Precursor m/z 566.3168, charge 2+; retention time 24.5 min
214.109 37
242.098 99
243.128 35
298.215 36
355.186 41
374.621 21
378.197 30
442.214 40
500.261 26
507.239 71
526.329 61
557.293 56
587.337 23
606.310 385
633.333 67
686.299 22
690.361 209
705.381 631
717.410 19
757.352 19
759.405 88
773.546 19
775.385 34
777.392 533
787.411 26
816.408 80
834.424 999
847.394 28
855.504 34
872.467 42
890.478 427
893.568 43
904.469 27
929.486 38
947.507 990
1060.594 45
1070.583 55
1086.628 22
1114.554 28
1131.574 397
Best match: ALLEVVESGSK
ID confidence: almost certain
Modifications: none
Formula: C49H86N12O18
Calculated mass: 1130.6183 Da
Precursor error: +0.7 ppm
Bonds covered: 7 of 10
Protein match: Proteasome subunit alpha type (L914_03943, W2HBV4)
Residues: 193-203
Fragment matches:
298.215: b3
378.197: y4
507.239: y5
526.329: b5
606.310: y6
705.381: y7
816.408: y8-H2O
834.424: y8
929.486: y9-H2O
947.507: y9
1060.594: y10

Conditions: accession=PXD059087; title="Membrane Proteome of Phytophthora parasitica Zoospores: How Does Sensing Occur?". Taxonomy: Phytophthora nicotianae. Conditions of this sample: material: zoospore flagella membrane fraction; time: zoospore stage; medium: V8 liquid medium, then 2% water agar for 7 days, zoospores released in water; extract: membrane-enriched (Mem-PER), SDS-PAGE gel band in-gel tryptic digest. The protein sample was treated with trypsin for digestion. The instrument was timsTOF Pro.